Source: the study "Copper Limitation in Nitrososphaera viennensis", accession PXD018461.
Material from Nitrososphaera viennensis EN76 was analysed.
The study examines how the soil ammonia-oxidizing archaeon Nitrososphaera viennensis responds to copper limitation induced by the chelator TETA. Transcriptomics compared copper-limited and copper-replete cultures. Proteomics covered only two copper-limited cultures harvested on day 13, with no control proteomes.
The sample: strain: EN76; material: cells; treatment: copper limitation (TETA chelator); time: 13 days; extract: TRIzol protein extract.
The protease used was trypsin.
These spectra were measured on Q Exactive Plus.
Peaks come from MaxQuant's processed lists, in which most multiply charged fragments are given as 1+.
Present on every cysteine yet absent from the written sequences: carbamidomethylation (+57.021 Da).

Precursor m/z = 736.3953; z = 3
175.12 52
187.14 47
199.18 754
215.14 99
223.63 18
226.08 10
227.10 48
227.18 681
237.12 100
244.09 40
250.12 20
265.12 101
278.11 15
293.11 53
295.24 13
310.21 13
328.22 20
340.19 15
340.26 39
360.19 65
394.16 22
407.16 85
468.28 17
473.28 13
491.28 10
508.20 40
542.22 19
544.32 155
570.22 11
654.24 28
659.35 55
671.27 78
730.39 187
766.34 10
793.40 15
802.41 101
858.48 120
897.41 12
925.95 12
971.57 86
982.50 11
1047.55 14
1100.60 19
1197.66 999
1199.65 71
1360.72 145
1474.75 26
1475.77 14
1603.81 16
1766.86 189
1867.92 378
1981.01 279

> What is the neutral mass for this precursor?
2206.164 Da, i.e. (m/z − 1.00728) × 3.

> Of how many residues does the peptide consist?
The peptide is 18 residues long.

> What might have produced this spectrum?
  ILITYENYPELKADQQLR - 0.99

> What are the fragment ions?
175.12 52 y1
187.14 47 int. IT-CO
199.18 754 a2
215.14 99 int. IT
223.63 18 unknown
226.08 10 int. EN-H2O
227.10 48 int. PE
227.18 681 b2
237.12 100 int. TY-CO
244.09 40 int. EN
250.12 20 int. NY-CO
265.12 101 int. TY
278.11 15 int. NY
293.11 53 int. YE
295.24 13 unknown
310.21 13 int. LIT-H2O
328.22 20 int. LIT
340.19 15 int. PEL
340.26 39 b3
360.19 65 unknown
394.16 22 int. TYE
407.16 85 int. YEN
468.28 17 int. PELK
473.28 13 unknown
491.28 10 int. LITY
508.20 40 int. TYEN
542.22 19 unknown
544.32 155 y4
570.22 11 int. YENY
654.24 28 unknown
659.35 55 y5
671.27 78 unknown
730.39 187 y6
766.34 10 unknown
793.40 15 y13-H2O^2
802.41 101 y13^2
858.48 120 y7
897.41 12 unknown
925.95 12 y15-NH3^2
971.57 86 y8
982.50 11 y16-NH3^2
1047.55 14 y17^2
1100.60 19 y9
1197.66 999 y10
1199.65 71 unknown
1360.72 145 y11
1474.75 26 y12
1475.77 14 unknown
1603.81 16 y13
1766.86 189 y14
1867.92 378 y15
1981.01 279 y16

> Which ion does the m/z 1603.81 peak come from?
m/z: 1603.81 | Ion: y13 | Description: the last 13 residues (ENYPELKADQQLR), charge 1+